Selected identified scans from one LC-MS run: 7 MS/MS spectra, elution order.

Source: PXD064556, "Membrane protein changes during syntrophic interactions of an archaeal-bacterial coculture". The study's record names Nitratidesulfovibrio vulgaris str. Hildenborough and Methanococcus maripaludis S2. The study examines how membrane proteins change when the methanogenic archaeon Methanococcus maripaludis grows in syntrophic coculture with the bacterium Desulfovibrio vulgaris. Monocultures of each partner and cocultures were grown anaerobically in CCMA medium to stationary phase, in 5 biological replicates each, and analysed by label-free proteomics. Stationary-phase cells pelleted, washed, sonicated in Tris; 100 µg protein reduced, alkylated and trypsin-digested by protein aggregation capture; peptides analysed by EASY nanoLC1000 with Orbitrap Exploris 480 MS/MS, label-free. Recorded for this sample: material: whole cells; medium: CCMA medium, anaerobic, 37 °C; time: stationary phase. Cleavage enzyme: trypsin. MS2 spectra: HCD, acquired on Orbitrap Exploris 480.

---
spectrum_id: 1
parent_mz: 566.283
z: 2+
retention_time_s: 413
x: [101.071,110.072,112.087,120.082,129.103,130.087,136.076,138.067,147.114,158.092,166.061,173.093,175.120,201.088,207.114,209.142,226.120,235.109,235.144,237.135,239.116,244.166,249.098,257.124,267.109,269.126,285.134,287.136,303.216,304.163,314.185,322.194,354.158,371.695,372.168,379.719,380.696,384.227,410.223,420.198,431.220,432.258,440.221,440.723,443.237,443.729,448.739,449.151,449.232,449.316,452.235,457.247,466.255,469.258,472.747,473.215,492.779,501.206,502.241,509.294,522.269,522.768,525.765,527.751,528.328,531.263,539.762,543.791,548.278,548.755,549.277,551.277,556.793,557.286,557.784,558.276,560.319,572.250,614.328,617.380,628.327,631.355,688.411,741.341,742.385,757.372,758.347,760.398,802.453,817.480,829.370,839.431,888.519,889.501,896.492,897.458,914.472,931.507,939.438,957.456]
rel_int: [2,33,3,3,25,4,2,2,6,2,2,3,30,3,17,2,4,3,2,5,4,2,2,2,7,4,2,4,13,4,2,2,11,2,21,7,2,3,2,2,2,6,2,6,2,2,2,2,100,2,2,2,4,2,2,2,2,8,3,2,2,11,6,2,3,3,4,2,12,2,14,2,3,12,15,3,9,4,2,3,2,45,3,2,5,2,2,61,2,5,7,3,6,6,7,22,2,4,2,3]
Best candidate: SFHEAQKER - very high
Backbone bonds with an ion: 8 of 8
Marked peaks: y7++ (449.232); y6 (760.398); y5 (631.355); H immonium (110.072); y1 (175.120); y7 (897.458); b3 (372.168); a2 (207.114); b3-H2O (354.158); y8++ (522.768); y4 (560.319); b4 (501.206); int. HE (267.109); y7-NH3++ (440.723); y3 (432.258); y6-H2O (742.385); y2 (304.163); b5 (572.250); int. HE-CO (239.116); y2-NH3 (287.136); int. EA (201.088); R-NH3 immonium (112.087); F immonium (120.082); int. EA-CO (173.093); b8 (957.456); b2 (235.109); y1-NH3 (158.092); int. HE-H2O (249.098); Q immonium (101.071); y5-NH3 (614.328); b8-H2O (939.438); int. FH (285.134); a4 (473.215); y6-H2O++ (371.695)

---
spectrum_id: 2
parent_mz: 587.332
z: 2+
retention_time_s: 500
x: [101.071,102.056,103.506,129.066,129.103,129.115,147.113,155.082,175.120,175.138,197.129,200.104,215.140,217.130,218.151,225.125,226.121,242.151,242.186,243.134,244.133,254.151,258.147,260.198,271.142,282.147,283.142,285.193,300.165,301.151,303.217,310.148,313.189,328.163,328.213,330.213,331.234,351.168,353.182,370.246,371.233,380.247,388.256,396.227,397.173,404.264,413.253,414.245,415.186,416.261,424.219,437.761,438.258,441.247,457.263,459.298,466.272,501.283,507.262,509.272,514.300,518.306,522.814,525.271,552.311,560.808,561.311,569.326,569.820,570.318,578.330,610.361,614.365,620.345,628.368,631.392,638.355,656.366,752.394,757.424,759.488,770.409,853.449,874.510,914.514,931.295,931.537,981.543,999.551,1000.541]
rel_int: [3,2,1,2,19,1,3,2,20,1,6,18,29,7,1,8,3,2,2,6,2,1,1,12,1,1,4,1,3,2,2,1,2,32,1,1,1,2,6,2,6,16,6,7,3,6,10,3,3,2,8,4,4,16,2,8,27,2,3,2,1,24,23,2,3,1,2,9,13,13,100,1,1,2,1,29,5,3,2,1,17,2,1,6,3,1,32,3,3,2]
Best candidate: ELGDKINTKR - high
Backbone bonds with an ion: 9 of 9
Marked peaks: p-H2O++ (578.330); y8 (931.537); a2 (215.140); y5 (631.392); y8++ (466.272); y4 (518.306); y9++ (522.814); y1 (175.120); y6 (759.488); y6++ (380.247); b2-H2O (225.125); y7 (874.510); y3 (404.264); b2 (243.134); b6-H2O (638.355); y7++ (437.761); b6 (656.366); b9-H2O (981.543); b4 (415.186); b9 (999.551); y8-NH3 (914.514); b4-H2O (397.173); y8-H2O++ (457.263); int. DK (244.133); y2 (303.217); y4-NH3 (501.283); b7-H2O (752.394); int. GDK (301.151); a1 (102.056); b7 (770.409); b5-H2O (525.271); int. KI (242.186); R immonium (129.115); y9-NH3++ (514.300); y5-NH3 (614.365); b3-H2O (282.147); b8-H2O (853.449); a6 (628.368)

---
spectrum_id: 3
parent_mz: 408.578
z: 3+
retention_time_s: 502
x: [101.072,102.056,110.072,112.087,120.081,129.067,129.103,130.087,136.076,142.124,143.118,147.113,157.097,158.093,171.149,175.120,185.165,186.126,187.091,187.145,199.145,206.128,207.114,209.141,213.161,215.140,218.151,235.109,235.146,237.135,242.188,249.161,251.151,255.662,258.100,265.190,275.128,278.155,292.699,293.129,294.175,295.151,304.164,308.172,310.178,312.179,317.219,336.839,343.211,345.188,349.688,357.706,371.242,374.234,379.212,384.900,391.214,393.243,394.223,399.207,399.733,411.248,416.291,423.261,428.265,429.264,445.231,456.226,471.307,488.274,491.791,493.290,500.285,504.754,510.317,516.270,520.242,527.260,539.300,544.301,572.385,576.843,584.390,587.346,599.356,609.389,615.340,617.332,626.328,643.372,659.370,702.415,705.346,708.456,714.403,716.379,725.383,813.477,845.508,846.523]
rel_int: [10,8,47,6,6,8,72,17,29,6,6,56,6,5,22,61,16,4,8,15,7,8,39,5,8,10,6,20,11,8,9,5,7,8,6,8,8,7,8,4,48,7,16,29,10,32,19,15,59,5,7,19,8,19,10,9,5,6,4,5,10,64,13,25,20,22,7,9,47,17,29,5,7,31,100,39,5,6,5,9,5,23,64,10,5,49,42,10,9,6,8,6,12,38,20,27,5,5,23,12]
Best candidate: AGLHHVVVVHR - very high
Backbone bonds with an ion: 10 of 10
Marked peaks: y4 (510.317); y3 (411.248); y1 (175.120); y5 (609.389); H immonium (110.072); b6 (615.340); b5 (516.270); y6 (708.456); y2 (312.179); y8++ (491.791); b6++ (308.172); y7++ (423.261); y7 (845.508); y10++ (576.843); b7 (714.403); b7++ (357.706); a5 (488.274); b4 (379.212); a6 (587.346); a2 (101.072); y10+++ (384.900); y3++ (206.128); y4++ (255.662); b2 (129.067); int. GLHH (445.231); y2-NH3 (295.151); R-NH3 immonium (112.087); y1-NH3 (158.093); b8 (813.477); y4-NH3 (493.290); y3-NH3 (394.223)

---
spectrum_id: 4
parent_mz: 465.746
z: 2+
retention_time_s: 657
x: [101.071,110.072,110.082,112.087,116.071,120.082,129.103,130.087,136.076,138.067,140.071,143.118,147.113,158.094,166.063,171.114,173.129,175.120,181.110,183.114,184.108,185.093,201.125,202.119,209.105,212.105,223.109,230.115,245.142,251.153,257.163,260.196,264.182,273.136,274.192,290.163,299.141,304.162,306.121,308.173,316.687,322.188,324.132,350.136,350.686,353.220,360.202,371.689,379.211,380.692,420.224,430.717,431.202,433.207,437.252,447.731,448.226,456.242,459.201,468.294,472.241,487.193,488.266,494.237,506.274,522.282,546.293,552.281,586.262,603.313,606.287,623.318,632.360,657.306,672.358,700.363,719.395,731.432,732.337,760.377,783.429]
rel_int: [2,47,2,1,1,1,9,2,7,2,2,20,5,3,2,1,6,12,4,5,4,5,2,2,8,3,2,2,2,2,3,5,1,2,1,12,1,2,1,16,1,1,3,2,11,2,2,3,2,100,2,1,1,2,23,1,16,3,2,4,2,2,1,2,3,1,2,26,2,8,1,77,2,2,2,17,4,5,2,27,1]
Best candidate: GIHADYVR - very high
Backbone bonds with an ion: 6 of 7
Marked peaks: y6++ (380.692); y5 (623.318); H immonium (110.072); y6 (760.377); y4 (552.281); y3 (437.252); a2 (143.118); b3 (308.173); y1 (175.120); b3-H2O (290.163); int. HA (209.105); Y immonium (136.076); int. HA-CO (181.110); int. HAD (324.132); y1-NH3 (158.094); y6-H2O++ (371.689); y2-NH3 (257.163); b4 (379.211); int. HADY (487.193); b5 (494.237); int. IH (251.153); b6 (657.306); int. ADY (350.136); y3-NH3 (420.224); b2 (171.114); int. IHA (322.188); y2 (274.192); R-NH3 immonium (112.087); y5-NH3 (606.287)
Another precursor seems to contribute: QTPGLEER [z=2] - b2 (230.115); y2 (304.162); y3 (433.207); y4 (546.293); y5 (603.313); y6 (700.363)

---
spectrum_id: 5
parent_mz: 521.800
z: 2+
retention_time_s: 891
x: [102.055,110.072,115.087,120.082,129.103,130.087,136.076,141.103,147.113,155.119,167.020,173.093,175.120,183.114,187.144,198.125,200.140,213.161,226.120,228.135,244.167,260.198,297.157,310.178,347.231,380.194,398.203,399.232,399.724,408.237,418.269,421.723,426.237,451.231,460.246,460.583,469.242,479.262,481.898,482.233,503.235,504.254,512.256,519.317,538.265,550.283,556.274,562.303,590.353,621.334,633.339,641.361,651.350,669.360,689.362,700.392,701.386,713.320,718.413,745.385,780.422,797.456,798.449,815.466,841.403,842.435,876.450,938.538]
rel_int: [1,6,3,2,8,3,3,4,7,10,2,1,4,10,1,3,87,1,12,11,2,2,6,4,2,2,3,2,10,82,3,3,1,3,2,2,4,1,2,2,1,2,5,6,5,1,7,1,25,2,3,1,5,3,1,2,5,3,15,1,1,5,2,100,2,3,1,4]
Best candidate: NIPQATASIK - very high
Backbone bonds with an ion: 8 of 9
Marked peaks: y8 (815.466); a2 (200.140); y8++ (408.237); y6 (590.353); y7 (718.413); int. PQ (226.120); b2 (228.135); y8-NH3++ (399.724); y1-H2O (129.103); y1 (147.113); int. PQATAS (556.274); y5 (519.317); int. PQA (297.157); y7-NH3 (701.386); y8-H2O (797.456); int. PQATA (469.242); int. PQ-CO (198.125); y4 (418.269); y1-NH3 (130.087); int. PQAT (398.203); y3 (347.231); y2 (260.198); y8-H2O++ (399.232); int. AT (173.093)

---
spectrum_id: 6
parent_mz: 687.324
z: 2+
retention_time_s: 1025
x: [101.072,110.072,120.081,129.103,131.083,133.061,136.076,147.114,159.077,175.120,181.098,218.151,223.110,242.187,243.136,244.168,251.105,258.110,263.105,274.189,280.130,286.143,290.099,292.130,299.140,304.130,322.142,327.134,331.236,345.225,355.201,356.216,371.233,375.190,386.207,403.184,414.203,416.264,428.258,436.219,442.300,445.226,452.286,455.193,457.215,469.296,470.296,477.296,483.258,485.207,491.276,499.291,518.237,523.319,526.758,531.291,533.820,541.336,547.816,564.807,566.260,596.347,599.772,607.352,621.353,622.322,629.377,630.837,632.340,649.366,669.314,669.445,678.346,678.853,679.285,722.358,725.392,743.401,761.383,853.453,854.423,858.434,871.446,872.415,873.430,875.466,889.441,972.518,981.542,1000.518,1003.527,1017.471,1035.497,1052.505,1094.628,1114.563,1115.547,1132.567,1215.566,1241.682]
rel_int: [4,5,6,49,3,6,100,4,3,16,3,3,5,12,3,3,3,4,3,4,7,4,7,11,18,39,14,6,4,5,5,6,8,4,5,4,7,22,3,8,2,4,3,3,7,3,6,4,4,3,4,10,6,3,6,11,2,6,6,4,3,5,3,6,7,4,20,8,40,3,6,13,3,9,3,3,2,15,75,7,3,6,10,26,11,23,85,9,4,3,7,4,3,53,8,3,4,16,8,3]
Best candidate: ASYYQETDAAVR - very high
Backbone bonds with an ion: 10 of 11
Marked peaks: Y immonium (136.076); y8 (889.441); y7 (761.383); y9 (1052.505); y6 (632.340); b3-H2O (304.130); y8-NH3 (872.415); y4 (416.264); int. YY-CO (299.140); y1 (175.120); b3 (322.142); int. YQ (292.130); y5 (531.291); y10 (1215.566); y8-H2O++ (436.219); int. YY (327.134); y9++ (526.758); y3 (345.225); int. SY-CO (223.110); Q immonium (101.072); y2 (274.189); y8++ (445.226); int. QE (258.110); a2 (131.083); int. SY (251.105); b2 (159.077); b4 (485.207); y10-NH3++ (599.772); int. YYQ (455.193)

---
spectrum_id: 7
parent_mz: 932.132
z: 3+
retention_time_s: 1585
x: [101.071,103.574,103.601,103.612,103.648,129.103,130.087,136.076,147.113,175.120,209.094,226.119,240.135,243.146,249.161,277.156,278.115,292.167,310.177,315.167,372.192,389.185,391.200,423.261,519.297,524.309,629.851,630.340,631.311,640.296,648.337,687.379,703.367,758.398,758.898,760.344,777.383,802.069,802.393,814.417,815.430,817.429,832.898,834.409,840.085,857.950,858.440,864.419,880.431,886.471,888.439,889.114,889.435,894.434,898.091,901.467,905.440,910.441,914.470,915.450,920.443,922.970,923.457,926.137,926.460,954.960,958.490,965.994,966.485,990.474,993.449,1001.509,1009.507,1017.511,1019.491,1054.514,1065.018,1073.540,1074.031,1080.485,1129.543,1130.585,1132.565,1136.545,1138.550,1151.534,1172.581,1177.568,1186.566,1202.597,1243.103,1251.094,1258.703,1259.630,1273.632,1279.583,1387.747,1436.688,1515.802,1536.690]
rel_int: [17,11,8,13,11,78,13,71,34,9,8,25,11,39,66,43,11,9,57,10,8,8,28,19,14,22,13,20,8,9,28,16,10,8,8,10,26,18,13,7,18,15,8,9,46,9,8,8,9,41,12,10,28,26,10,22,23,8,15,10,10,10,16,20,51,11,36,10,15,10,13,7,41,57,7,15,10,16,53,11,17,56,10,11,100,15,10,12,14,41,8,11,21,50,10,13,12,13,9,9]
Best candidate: LYNKEESESAQQEKLMAQYTLYK - very high
Backbone bonds with an ion: 22 of 22
Marked peaks: y19++ (1138.550); y1-H2O (129.103); Y immonium (136.076); a2 (249.161); y8 (1017.511); y2 (310.177); y9 (1130.585); y18++ (1074.031); p-NH3+++ (926.460); y21++ (1259.630); y21+++ (840.085); b2 (277.156); y20++ (1202.597); y17++ (1009.507); y7 (886.471); int. NK (243.146); y1 (147.113); b5 (648.337); b15++ (889.435); b3 (391.200); b6 (777.383); y22+++ (894.434); y4 (524.309); y15++ (901.467); y10 (1258.703); b5-H2O (630.340); p-H2O+++ (926.137); y3 (423.261); y20+++ (802.069); y6 (815.430); Q immonium (101.071); y19-H2O++ (1129.543); y5 (687.379); b10 (1151.534); b18++ (1054.514); b4 (519.297); b20++ (1186.566); b8 (993.449); b11 (1279.583); y1-NH3 (130.087); y10++ (629.851); y11 (1387.747); b20-H2O++ (1177.568); y21-NH3++ (1251.094); b9 (1080.485); int. YN (278.115); b16++ (954.960); y16++ (965.994); b17++ (990.474); y18-H2O++ (1065.018); b6-NH3 (760.344); y2-H2O (292.167); b11++ (640.296); y12 (1515.802); y14++ (857.950); b15-H2O++ (880.431); b13 (1536.690); y12++ iso1 (758.898); b7 (864.419); b5-NH3 (631.311); y12++ (758.398); b14++ (832.898); b21++ (1243.103); int. NKE (372.192)